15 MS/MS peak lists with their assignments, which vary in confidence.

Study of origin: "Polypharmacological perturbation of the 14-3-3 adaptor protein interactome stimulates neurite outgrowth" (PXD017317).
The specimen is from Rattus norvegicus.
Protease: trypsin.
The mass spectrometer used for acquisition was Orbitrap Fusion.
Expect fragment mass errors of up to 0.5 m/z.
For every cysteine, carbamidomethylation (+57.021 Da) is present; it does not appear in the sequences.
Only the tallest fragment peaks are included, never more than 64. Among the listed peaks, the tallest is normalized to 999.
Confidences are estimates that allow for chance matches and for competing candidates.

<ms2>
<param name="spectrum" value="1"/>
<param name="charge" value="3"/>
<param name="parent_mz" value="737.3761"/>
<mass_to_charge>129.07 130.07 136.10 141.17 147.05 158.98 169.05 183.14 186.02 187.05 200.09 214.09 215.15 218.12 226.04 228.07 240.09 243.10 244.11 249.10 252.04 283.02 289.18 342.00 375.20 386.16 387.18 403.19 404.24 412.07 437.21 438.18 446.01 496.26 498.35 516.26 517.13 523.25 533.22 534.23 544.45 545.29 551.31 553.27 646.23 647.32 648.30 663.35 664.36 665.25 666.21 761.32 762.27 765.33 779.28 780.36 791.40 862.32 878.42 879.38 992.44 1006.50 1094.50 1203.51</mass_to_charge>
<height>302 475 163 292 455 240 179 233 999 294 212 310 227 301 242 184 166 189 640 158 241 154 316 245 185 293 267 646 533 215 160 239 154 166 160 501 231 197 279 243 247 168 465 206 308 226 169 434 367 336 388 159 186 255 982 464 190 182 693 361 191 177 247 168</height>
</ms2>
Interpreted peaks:
m/z 186.02: a2
m/z 878.42: b8
m/z 244.11: y2
m/z 147.05: y1
m/z 666.21: y11++ or y17+++
m/z 879.38: b8 13C
m/z 214.09: b2
m/z 646.23: y5
m/z 129.07: y1-H2O
m/z 386.16: y3-H2O
m/z 533.22: y4
m/z 544.45: b10-H2O++ or y9-NH3++
m/z 226.04: y2-H2O
m/z 553.27: b10++ or y9++
m/z 1006.50: b9
m/z 1203.51: y10
Best candidate: NVQALTHNQVVDMLIECPK at M+1
Estimated probability: 0.98
PTMs: only the fixed ones; Chemical formula: C94H157N27O30S2; Cleavages seen: 7 of 18; Precursor neutral mass: 2209.106 Da (M+1 peak)

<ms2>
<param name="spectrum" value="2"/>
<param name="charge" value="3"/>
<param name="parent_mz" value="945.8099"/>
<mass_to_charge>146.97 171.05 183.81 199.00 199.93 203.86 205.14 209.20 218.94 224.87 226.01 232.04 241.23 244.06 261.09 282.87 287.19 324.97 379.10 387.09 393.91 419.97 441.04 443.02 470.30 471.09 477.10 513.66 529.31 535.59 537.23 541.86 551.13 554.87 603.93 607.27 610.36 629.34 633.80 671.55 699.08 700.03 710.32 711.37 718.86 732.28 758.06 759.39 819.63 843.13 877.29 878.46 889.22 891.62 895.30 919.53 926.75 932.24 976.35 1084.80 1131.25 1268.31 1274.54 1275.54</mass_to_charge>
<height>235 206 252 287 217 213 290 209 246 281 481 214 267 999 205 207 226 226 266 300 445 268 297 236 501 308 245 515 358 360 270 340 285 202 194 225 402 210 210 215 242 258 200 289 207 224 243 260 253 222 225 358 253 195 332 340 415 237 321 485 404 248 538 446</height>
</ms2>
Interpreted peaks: nothing assigned
Best candidate: not identified
Precursor neutral mass: 2834.408 Da

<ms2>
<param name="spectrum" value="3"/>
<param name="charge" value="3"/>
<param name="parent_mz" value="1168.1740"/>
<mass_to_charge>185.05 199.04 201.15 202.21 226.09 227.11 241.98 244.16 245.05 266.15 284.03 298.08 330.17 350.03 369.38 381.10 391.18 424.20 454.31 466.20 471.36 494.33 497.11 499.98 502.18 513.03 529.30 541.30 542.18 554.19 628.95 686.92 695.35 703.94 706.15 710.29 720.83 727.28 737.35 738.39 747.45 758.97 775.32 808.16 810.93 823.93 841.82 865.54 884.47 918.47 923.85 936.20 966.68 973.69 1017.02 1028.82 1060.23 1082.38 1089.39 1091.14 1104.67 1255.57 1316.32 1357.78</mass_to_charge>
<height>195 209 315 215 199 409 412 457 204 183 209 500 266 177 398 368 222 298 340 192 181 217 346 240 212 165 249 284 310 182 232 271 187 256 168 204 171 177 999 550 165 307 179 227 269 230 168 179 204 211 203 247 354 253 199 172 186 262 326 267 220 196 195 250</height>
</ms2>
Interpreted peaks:
m/z 737.35: y7
m/z 738.39: y7 13C
m/z 244.16: y2
m/z 227.11: y2-NH3
m/z 369.38: y7++
m/z 966.68: y10
m/z 454.31: y4
m/z 201.15: b2
m/z 541.30: y5
m/z 330.17: b3
m/z 973.69: b20++
m/z 502.18: b5
m/z 226.09: y2-H2O
m/z 1255.57: y13
m/z 865.54: y9
m/z 747.45: b8
Best candidate: AEETASASGDGDPSGEEEEPEATSSDTGAPVSPLPK at M+1
Estimated probability: 0.90
PTMs: none; Chemical formula: C142H221N37O66; Cleavages seen: 12 of 35; Precursor neutral mass: 3501.500 Da (M+1 peak)

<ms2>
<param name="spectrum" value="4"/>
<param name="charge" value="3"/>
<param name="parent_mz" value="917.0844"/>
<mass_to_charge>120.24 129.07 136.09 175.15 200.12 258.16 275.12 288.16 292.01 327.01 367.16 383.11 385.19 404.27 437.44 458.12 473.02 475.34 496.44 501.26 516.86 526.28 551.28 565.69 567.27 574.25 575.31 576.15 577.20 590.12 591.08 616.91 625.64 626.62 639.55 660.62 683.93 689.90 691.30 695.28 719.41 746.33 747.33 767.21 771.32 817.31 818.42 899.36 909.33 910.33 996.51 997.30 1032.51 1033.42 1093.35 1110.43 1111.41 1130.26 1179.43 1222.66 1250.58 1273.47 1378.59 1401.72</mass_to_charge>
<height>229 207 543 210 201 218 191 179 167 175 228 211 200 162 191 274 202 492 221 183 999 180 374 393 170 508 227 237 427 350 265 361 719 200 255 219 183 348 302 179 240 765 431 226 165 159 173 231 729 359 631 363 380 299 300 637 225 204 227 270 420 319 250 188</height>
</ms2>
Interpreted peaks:
m/z 516.86: b10-H3PO4++
m/z 746.33: y8
m/z 909.33: y9
m/z 625.64: b12-H3PO4++
m/z 1110.43: y11
m/z 996.51: y10
m/z 136.09: imm Y
m/z 574.25: y6
m/z 475.34: y5
m/z 1250.58: b12-H3PO4
m/z 565.69: b10++
m/z 1032.51: b10-H3PO4
m/z 551.28: b5
m/z 910.33: y9 13C
m/z 689.90: b13-H3PO4++
m/z 1273.47: y12
m/z 1033.42: b10-H3PO4 13C
m/z 458.12: y5-NH3 or b8++
m/z 639.55: b11++
m/z 1378.59: b13-H3PO4
m/z 367.16: a4
m/z 1179.43: b11-H3PO4
m/z 575.31: y6 13C
m/z 1111.41: y11 13C
m/z 258.16: b3
m/z 175.15: y1
m/z 771.32: b14-H3PO4++
Best candidate: SGLHRPVS[+79.9663]TDFAQYNSYGDVSGGVR
Estimated probability: 0.50
Other contenders: SGLHRPVST[+79.9663]DFAQYNSYGDVSGGVR (0.45)
The peaks do not settle the modification site.
Precursor neutral mass: 2748.231 Da

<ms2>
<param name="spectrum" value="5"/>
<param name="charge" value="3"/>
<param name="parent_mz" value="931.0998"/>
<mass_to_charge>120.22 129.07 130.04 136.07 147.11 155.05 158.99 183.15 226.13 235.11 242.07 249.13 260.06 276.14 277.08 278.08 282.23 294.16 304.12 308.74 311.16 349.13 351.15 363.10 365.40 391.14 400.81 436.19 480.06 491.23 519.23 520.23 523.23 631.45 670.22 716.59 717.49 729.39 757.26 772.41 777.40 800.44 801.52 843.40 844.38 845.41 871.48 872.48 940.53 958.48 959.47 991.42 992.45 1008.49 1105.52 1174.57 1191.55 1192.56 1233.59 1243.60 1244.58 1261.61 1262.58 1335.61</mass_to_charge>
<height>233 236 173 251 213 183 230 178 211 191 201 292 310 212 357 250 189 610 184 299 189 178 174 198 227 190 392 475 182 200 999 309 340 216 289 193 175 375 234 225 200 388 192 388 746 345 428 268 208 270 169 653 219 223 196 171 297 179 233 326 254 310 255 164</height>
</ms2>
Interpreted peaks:
m/z 519.23: b4
m/z 844.38: y8
m/z 991.42: y9
m/z 294.16: b2
m/z 436.19: y4
m/z 871.48: b8
m/z 400.81: b7++
m/z 800.44: b7 or y15++
m/z 729.39: b6
m/z 277.08: b2-NH3
m/z 845.41: y8 13C
m/z 523.23: y5
m/z 260.06: b4++ or y2-H2O
m/z 1261.61: b12-H3PO4
m/z 520.23: b4 13C
m/z 308.74: b5++
m/z 1191.55: y11
m/z 670.22: y6
m/z 958.48: b9
m/z 872.48: b8 13C
m/z 1262.58: b12-H3PO4 13C
m/z 129.07: a1 or y1-H2O
m/z 757.26: y7 or b14++
m/z 365.40: b6++
m/z 772.41: a7
m/z 992.45: y9 13C
m/z 631.45: b12-H3PO4++
m/z 147.11: y1
m/z 276.14: b2-H2O
m/z 940.53: b9-H2O
m/z 491.23: a4
m/z 1105.52: b10
m/z 391.14: b3
m/z 349.13: y3
m/z 1174.57: b11-H2O or y11-NH3
m/z 959.47: b9 13C
m/z 1335.61: y13
Best candidate: RHPQPLAASFSS[+79.9663]PGSSLFSSFSSAMK
Estimated probability: 0.90
PTMs: phosphorylation on S12; Chemical formula: C120H184N33O40PS; Cleavages seen: 18 of 25; Precursor neutral mass: 2790.278 Da

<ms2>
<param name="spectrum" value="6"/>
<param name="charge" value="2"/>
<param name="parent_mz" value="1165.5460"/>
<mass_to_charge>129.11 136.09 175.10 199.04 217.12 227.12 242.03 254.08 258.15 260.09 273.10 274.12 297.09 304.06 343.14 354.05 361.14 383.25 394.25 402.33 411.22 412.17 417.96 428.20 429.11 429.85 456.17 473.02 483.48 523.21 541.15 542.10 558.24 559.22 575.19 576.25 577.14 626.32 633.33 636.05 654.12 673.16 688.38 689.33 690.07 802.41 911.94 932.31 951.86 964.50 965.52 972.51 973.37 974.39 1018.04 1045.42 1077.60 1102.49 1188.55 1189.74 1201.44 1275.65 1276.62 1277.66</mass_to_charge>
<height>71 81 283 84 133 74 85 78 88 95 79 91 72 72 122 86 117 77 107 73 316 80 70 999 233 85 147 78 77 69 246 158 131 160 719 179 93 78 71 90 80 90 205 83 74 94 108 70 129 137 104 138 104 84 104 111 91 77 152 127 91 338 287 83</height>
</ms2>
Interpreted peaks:
m/z 428.20: y4
m/z 575.19: y5
m/z 1275.65: y12
m/z 411.22: y4-NH3
m/z 1276.62: y12 13C
m/z 175.10: y1
m/z 429.11: y4 13C
m/z 688.38: y6
m/z 576.25: y5 13C
m/z 559.22: b6-H2O
m/z 1188.55: y11
m/z 972.51: y9
m/z 217.12: b2
m/z 558.24: y5-NH3
m/z 1189.74: y11 13C
m/z 973.37: y9 13C
m/z 577.14: b6
m/z 274.12: y2
m/z 199.04: b2-H2O
m/z 689.33: y6 13C
m/z 136.09: imm Y
m/z 412.17: y4-NH3 13C
m/z 473.02: b5-NH3
Best candidate: ESTDGSINSYSSEGNLIFPGVR at M+1
Estimated probability: 0.30
Other contenders: ESTDGSIN[+0.9840]SYSSEGNLIFPGVR (0.30); ESTDGSINSYSSEGN[+0.9840]LIFPGVR (0.15)
Precursor neutral mass: 2329.077 Da (M+1 peak)

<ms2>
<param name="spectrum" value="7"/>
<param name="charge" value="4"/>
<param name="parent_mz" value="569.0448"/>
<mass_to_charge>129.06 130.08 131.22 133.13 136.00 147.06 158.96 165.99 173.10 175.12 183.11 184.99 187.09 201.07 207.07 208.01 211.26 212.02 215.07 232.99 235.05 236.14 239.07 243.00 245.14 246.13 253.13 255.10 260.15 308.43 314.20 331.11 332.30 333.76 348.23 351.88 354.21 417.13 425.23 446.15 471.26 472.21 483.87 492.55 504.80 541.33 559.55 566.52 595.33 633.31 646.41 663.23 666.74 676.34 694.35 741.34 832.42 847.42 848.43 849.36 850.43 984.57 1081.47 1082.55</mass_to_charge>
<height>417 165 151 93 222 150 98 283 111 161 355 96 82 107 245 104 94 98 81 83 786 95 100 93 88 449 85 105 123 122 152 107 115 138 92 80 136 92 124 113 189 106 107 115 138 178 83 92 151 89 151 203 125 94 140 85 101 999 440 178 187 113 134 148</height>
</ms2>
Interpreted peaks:
m/z 847.42: y7
m/z 848.43: y7 13C
m/z 136.00: imm Y
m/z 663.23: y5
m/z 850.43: b8-H2O
m/z 541.33: y9++
m/z 175.12: y1
m/z 646.41: y11++
m/z 595.33: b5
m/z 694.35: b6
m/z 1081.47: y9
m/z 332.30: y5++
m/z 984.57: y8
m/z 255.10: y2-NH3
m/z 676.34: b6-H2O
Best candidate: LQTHDVSSLPLPHPSPYMPR at M+1
Estimated probability: 0.90
PTMs: none; Chemical formula: C102H158N28O29S; Cleavages seen: 8 of 19; Precursor neutral mass: 2272.150 Da (M+1 peak)

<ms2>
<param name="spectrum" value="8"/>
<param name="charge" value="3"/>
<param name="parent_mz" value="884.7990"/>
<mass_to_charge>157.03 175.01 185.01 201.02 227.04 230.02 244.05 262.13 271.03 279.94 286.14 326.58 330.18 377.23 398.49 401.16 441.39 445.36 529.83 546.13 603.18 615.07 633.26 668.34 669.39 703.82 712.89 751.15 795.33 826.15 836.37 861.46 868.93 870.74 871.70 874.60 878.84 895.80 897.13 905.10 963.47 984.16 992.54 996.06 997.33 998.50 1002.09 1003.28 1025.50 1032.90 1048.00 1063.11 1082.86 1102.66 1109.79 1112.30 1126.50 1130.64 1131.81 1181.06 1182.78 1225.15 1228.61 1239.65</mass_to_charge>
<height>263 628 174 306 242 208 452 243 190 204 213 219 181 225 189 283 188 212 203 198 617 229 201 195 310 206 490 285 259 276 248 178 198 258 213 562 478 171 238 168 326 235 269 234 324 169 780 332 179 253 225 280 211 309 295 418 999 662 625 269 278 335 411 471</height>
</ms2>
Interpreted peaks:
m/z 1126.50: b21++
m/z 175.01: y1 or b2
m/z 712.89: b14++
m/z 878.84: precursor-H2O+++
m/z 1239.65: y22++ or b23++
m/z 244.05: b3-H2O
m/z 1228.61: y10
m/z 997.33: b19++
m/z 201.02: y3++
m/z 401.16: y3
m/z 157.03: b2-H2O or y1-H2O
m/z 262.13: b3
m/z 615.07: y10++ or b7-H2O
m/z 703.82: b14-H2O++
m/z 529.83: b11++
m/z 633.26: b7
m/z 546.13: b6
m/z 271.03: y2-NH3
m/z 330.18: y5++
Best candidate: SSSLGNSPDRGPLRPFVPEQ[+0.9840]ELLR
Estimated probability: 0.65
Other contenders: SSSLGNSPDRGPLRPFVPEQELLR at M+1 (0.25)
The 1 Da shift has two readings: isotope or deamidation.
Precursor neutral mass: 2651.375 Da

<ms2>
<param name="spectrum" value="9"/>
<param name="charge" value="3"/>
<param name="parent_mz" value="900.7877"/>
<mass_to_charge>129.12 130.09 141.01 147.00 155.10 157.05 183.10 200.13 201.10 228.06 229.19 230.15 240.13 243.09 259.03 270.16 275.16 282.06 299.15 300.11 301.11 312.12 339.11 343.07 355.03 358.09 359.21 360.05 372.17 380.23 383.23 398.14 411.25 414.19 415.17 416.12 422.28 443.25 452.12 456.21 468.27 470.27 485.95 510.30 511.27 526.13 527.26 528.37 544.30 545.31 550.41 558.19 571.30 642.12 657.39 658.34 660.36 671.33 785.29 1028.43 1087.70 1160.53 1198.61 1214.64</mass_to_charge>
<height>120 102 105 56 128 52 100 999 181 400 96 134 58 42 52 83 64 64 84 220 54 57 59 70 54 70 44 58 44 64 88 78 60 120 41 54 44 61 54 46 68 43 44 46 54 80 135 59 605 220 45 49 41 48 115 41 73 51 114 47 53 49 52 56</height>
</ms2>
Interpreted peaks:
m/z 200.13: a2
m/z 544.30: y5
m/z 228.06: b2
m/z 545.31: y5 13C
m/z 527.26: b5
m/z 129.12: y1-H2O
m/z 414.19: b4
m/z 657.39: y6
m/z 785.29: y7 or y14-NH3++
m/z 299.15: b3
m/z 275.16: y2
m/z 528.37: b5 13C
m/z 1214.64: y11
m/z 1087.70: y20++
m/z 510.30: b5-NH3
m/z 550.41: y10++
m/z 415.17: b4 13C
Best candidate: NIADLMTQ[+0.9840]AGVEELDAENKIPTAQK
Estimated probability: 0.35
Other contenders: N[+0.9840]IADLMTQAGVEELDAENKIPTAQK (0.30); NIADLMTQAGVEELDAENKIPTAQK at M+1 (0.20)
Precursor neutral mass: 2699.341 Da

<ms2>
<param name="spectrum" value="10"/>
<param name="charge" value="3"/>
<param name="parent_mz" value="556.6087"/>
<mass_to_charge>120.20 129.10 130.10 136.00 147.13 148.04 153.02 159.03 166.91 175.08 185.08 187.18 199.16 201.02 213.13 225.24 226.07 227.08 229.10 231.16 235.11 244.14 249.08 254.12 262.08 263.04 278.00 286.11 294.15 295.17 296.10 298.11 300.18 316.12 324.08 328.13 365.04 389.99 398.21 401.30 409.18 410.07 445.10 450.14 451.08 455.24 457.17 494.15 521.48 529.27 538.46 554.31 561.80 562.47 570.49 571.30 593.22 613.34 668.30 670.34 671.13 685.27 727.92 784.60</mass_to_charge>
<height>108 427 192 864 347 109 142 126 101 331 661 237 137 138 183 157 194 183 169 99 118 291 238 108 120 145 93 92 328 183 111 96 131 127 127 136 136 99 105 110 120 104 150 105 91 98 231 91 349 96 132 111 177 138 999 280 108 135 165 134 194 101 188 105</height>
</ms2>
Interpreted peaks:
m/z 570.49: y9++
m/z 185.08: a2
m/z 521.48: y8++
m/z 175.08: y1
m/z 727.92: y12++
m/z 213.13: b2
m/z 328.13: b3
m/z 670.34: y11++
m/z 300.18: a3
m/z 784.60: y13++
m/z 685.27: y5
Best candidate: VLDAEPPEMPPCRR at M+1
Estimated probability: 0.99
PTMs: only the fixed ones; Chemical formula: C70H115N21O22S2; Cleavages seen: 7 of 13; Precursor neutral mass: 1666.804 Da (M+1 peak)

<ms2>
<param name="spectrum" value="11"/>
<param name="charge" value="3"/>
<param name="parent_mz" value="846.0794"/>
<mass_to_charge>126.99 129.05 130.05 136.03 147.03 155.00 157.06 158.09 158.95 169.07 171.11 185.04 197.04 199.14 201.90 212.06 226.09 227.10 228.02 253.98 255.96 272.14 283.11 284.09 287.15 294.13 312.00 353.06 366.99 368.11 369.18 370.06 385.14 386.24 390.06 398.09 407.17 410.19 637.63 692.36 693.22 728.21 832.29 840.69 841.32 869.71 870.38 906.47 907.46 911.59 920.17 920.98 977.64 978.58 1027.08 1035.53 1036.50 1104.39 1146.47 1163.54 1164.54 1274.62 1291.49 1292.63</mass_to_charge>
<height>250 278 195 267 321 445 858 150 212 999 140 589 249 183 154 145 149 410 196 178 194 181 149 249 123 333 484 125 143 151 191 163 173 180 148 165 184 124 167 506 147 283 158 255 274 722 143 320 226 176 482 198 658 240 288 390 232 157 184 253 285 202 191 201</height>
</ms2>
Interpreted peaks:
m/z 157.06: a2
m/z 869.71: y14++
m/z 977.64: y16++
m/z 185.04: b2
m/z 692.36: y5
m/z 920.17: y15++
m/z 1035.53: y8
m/z 294.13: y2
m/z 147.03: y1
m/z 906.47: y7
m/z 1027.08: y17++
m/z 728.21: y11++
m/z 129.05: y1-H2O
m/z 841.32: y13++
m/z 136.03: imm Y
m/z 1163.54: y9
m/z 1036.50: y8 13C
m/z 907.46: y7 13C
m/z 1274.62: y10-NH3
m/z 1291.49: y10
m/z 407.17: y3
m/z 272.14: b3
m/z 386.24: b5
m/z 1104.39: y19++
m/z 368.11: b5-H2O
m/z 693.22: y5 13C
Best candidate: LASGGPVDTGPEYQQEVDRELFK at M+1
Estimated probability: 0.45
Other contenders: LASGGPVDTGPEYQ[+0.9840]QEVDRELFK (0.20); LASGGPVDTGPEYQQ[+0.9840]EVDRELFK (0.15)
Precursor neutral mass: 2535.216 Da (M+1 peak)

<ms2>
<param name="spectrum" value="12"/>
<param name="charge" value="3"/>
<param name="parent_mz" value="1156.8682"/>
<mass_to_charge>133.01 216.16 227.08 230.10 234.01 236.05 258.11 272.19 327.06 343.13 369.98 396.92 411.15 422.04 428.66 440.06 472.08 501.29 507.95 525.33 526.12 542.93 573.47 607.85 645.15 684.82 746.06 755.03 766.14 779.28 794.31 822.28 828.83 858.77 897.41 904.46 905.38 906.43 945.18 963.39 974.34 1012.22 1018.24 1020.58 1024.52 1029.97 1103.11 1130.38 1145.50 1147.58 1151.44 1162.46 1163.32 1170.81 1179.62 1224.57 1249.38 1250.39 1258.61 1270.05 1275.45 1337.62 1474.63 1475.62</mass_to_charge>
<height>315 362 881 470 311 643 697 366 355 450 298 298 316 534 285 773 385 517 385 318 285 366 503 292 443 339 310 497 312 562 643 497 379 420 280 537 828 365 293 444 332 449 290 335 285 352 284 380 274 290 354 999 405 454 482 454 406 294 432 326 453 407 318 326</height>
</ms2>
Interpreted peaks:
m/z 1162.46: y11
m/z 904.46: y8
m/z 573.47: y5
m/z 822.28: b8
m/z 1179.62: b11
m/z 1275.45: y24++
m/z 1163.32: y11 13C
m/z 272.19: y2
m/z 216.16: b3
m/z 1475.62: y14 13C
m/z 1474.63: y14
m/z 1018.24: y9
m/z 897.41: b17++
m/z 1145.50: y11-NH3 or y22++
Best candidate: ASGAYRDTPEMAAQSPCSIPSQGSNPSFLSTPR at M+1
Estimated probability: 0.80
Other contenders: ASGAYRDTPEMAAQSPCSIPSQ[+0.9840]GSNPSFLSTPR (0.05)
Precursor neutral mass: 3467.583 Da (M+1 peak)

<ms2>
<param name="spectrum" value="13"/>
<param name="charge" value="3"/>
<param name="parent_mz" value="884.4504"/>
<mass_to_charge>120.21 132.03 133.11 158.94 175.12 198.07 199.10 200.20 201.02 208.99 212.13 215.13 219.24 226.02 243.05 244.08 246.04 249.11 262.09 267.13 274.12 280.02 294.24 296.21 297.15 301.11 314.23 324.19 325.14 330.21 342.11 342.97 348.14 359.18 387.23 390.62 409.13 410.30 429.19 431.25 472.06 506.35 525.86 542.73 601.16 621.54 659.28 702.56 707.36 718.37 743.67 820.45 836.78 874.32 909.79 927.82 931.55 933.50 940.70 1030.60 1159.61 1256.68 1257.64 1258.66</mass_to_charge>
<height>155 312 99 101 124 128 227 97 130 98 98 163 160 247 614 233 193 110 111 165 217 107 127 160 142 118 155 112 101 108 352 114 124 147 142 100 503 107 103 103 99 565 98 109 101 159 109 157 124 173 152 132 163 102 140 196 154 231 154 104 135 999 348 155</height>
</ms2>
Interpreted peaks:
m/z 1256.68: y11-NH3
m/z 409.13: y3
m/z 1257.64: y11-NH3 13C
m/z 933.50: y8
m/z 718.37: y6
m/z 296.21: b3-H2O
m/z 120.21: imm F
m/z 314.23: b3
m/z 931.55: b9
m/z 1159.61: b11
m/z 201.02: b2
m/z 175.12: y1
m/z 410.30: y3 13C
m/z 1030.60: b10
m/z 874.32: b8
Best candidate: LSLMDQVSGVEAFLQVSQPPDPHR at M+1
Estimated probability: 0.90
PTMs: none; Chemical formula: C116H184N32O37S; Cleavages seen: 10 of 23; Precursor neutral mass: 2650.329 Da (M+1 peak)

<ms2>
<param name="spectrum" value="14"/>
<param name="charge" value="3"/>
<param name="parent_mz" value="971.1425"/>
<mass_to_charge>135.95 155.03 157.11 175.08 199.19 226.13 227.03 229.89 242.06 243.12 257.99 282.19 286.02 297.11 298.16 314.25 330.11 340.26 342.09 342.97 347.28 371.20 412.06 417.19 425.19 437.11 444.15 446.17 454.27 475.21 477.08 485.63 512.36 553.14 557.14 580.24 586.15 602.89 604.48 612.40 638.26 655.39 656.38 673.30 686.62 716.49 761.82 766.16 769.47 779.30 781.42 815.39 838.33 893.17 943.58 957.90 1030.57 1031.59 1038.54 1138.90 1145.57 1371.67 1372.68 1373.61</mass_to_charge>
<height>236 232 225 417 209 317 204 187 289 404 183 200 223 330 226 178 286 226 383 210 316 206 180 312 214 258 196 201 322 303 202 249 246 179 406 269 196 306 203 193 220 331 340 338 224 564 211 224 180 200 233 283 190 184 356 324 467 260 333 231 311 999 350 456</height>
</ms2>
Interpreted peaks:
m/z 1371.67: y12
m/z 716.49: y6
m/z 1030.57: y9
m/z 175.08: y1
m/z 243.12: b4
m/z 943.58: y8
m/z 1372.68: y12 13C
m/z 673.30: b10
m/z 347.28: y3
m/z 1145.57: y10
m/z 475.21: y4
m/z 330.11: y3-NH3
m/z 815.39: y7
m/z 1031.59: y9 13C
m/z 157.11: y1-H2O
m/z 686.62: y12++
m/z 371.20: b6
m/z 314.25: b5
Best candidate: GGAGAGGTGSPQASLEIGAPEDSQVLQQATR at M+1
Estimated probability: 0.95
PTMs: none; Chemical formula: C119H196N38O47; Cleavages seen: 13 of 30; Precursor neutral mass: 2910.406 Da (M+1 peak)

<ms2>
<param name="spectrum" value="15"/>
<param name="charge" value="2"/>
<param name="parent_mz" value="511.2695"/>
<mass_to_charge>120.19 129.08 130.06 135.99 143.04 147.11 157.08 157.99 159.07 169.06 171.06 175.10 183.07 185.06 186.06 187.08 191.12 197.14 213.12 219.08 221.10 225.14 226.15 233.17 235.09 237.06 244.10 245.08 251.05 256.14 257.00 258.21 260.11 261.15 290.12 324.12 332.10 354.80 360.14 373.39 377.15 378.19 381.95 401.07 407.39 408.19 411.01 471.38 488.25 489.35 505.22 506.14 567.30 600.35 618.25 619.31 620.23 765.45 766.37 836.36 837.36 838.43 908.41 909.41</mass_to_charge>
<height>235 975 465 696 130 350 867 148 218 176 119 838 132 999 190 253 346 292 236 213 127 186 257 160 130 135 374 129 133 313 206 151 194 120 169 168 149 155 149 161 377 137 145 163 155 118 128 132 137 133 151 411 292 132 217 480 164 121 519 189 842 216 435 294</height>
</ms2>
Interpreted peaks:
m/z 185.06: b2
m/z 157.08: a2
m/z 837.36: y7
m/z 175.10: y1
m/z 766.37: y6
m/z 619.31: y5
m/z 908.41: y8
m/z 506.14: y4
m/z 377.15: y3
m/z 256.14: b3
m/z 909.41: y8 13C
m/z 120.19: imm F
m/z 838.43: y7 13C
m/z 290.12: y2
m/z 620.23: y5 13C
m/z 360.14: y3-NH3
m/z 488.25: a5 or y4-H2O
m/z 378.19: y3 13C
Best candidate: IAAFLQ[+0.9840]SDR
Estimated probability: 0.98
PTMs: deamidation on Q6; Chemical formula: C45H72N12O15; Cleavages seen: 8 of 8; Precursor neutral mass: 1020.524 Da